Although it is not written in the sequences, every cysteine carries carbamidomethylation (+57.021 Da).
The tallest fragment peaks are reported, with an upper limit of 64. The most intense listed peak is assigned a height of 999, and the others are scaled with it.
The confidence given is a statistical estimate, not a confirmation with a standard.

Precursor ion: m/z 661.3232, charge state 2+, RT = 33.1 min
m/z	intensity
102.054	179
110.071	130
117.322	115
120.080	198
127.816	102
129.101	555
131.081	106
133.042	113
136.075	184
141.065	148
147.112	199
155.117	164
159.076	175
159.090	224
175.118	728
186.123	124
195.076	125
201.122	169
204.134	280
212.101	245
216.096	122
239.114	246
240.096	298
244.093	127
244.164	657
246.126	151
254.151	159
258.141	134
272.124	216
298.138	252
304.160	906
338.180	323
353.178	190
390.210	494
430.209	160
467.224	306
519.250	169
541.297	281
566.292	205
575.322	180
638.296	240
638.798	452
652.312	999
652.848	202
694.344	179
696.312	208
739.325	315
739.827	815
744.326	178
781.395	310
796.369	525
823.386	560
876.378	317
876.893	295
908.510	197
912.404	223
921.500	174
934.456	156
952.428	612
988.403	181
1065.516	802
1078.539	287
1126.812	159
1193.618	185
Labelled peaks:
imm. E: 102.05
imm. Y: 136.08
y1: 175.12
b2-H2O: 239.11
b2-NH3: 240.10
y2: 338.18
b3-NH3: 353.18
y3: 467.22
y4: 566.29
prec-H2O++: 652.31
y5: 694.34
b6-NH3: 739.33
y6: 823.39
y7: 952.43
y8: 1065.52
Putative IDs:
- QQLEEQVEYR (high, 99%)
Mods: none; Chemical formula: C56H88N16O21; Calculated monoisotopic mass: 1320.6310 Da; Error: +0.6 ppm; Backbone bonds with an ion: 8 of 9; Protein match: PX domain-containing protein (TGME49_262460, S8F7V2); Precursor neutral mass: 1320.632 Da

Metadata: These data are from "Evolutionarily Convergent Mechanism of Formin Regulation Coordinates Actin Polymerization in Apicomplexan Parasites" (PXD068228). The sample was sourced from Toxoplasma gondii ME49. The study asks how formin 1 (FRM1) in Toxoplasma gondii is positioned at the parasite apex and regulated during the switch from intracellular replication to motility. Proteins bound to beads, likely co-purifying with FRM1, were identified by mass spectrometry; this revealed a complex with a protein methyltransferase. Experimental condition: strain: ME49; extract: in-gel tryptic digest. Cleavage enzyme: trypsin. Instrument: Orbitrap Eclipse.